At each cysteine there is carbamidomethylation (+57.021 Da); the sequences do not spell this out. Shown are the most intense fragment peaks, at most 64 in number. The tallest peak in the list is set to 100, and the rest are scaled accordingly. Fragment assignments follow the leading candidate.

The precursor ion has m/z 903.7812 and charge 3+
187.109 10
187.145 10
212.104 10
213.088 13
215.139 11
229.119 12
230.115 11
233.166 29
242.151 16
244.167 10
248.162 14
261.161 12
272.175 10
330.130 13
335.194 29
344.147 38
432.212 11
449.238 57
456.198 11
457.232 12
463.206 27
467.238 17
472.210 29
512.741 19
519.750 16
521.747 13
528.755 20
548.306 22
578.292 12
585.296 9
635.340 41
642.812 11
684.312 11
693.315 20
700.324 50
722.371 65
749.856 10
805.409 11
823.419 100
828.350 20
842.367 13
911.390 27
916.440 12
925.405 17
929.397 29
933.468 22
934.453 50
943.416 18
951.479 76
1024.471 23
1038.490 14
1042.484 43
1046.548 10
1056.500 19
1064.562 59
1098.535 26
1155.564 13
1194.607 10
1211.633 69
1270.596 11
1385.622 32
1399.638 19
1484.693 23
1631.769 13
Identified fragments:
ion	m/z
internal SV	187.109
internal TL-CO	187.145
internal QT-H2O	212.104
internal TL	215.139
internal LD	229.119
internal QT	230.115
internal FI-CO	233.166
internal IQ	242.151
y(2)+	248.162
internal FI	261.161
internal DDV	330.130
y(3)+	335.194
internal LDD	344.147
y(4)-NH3+	432.212
y(4)+	449.238
internal LLDD	457.232
b(9)-H2O++	463.206
y(9)-H2O++	467.238
b(9)++	472.210
b(10)-H2O++	519.750
b(10)++	528.755
y(5)+	548.306
b(11)++	585.296
y(6)+	635.340
b(12)++	642.812
b(13)++	700.324
y(7)+	722.371
b(14)++	749.856
y(8)-H2O+	805.409
y(8)+	823.419
b(8)+	842.367
b(9)-H2O+	925.405
y(9)-H2O+	933.468
y(9)-NH3+	934.453
b(9)+	943.416
y(9)+	951.479
b(10)-H2O+	1038.490
y(10)-H2O+	1046.548
b(10)+	1056.500
y(10)+	1064.562
y(11)-NH3+	1194.607
y(11)+	1211.633
b(13)+	1399.638
Sequence: NTSHTGTE(me)TLLDDVFIQTSSVNSTK
Assignment confidence: less likely, 20%
Close rivals: NTSHTGTETLLDD(me)VFIQTSSVNSTK (less likely, 15%); NTSHTGTETLLD(me)DVFIQTSSVNSTK (less likely, 5%); none of these (about even, 60%)
Measured neutral mass: 2708.322 Da

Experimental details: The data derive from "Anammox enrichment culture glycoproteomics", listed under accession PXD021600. The study's record names Candidatus Kuenenia stuttgartensis and Candidatus Brocadia sapporoensis. The sample: material: enrichment culture biomass. The peptides come from proteins digested with trypsin. Recorded with HCD fragmentation (instrument: Q Exactive).